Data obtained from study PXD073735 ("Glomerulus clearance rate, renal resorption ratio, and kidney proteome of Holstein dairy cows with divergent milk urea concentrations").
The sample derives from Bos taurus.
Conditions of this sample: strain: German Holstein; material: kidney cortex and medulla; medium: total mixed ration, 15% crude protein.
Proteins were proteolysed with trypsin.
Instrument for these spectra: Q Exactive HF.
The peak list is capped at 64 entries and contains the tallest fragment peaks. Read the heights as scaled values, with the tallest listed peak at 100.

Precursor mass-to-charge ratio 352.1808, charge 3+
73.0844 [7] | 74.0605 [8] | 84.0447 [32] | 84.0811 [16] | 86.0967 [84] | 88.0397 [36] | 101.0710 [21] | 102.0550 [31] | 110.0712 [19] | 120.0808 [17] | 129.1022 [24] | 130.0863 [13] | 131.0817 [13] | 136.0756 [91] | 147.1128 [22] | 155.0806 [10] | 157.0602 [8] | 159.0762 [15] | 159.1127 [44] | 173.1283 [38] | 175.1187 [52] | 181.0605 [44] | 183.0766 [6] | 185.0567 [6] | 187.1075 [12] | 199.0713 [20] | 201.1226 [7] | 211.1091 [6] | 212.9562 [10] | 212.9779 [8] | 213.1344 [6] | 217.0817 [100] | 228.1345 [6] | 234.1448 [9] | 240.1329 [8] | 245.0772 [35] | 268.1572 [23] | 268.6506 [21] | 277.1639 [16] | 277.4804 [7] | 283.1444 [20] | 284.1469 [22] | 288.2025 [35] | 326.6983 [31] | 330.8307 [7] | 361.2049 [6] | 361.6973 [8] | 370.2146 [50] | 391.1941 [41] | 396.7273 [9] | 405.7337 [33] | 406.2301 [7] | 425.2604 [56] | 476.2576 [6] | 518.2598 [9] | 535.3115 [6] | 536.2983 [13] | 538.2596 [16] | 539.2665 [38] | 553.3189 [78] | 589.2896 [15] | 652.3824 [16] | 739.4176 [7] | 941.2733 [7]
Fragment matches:
175.12 y1 +R
288.20 y2 +I
425.26 y3 +H
213.13 y3^2+
553.32 y4 +Q
277.16 y4^2+
652.38 y5 +V
326.70 y5^2+
739.42 y6 +S
370.21 y6^2+
405.73 y7^2+ +A
245.08 b2 +DE
535.31 y4-H2O
536.30 y4-NH3
268.65 y4-NH3^2+
361.20 y6-H2O^2+
361.70 y6-NH3^2+
396.73 y7-H2O^2+
88.04 a1
217.08 a2
131.08 internal AS-CO
159.08 internal AS
159.11 internal SV-CO
187.11 internal SV
228.13 internal VQ
84.04 E-H2O immonium
86.10 L/I immonium
101.07 Q immonium
102.06 E immonium
110.07 H immonium
Sequences that fit:
1. DEASVQHIR (prob. 99%)
Molecular formula: C43H71N15O16; Theoretical neutral mass: 1053.5203 Da; Precursor error: +0.2 ppm; Intensity explained: 60%; Taxon: Bos taurus; Neutral mass: 1053.521 Da; Order taken from the database: D1-E2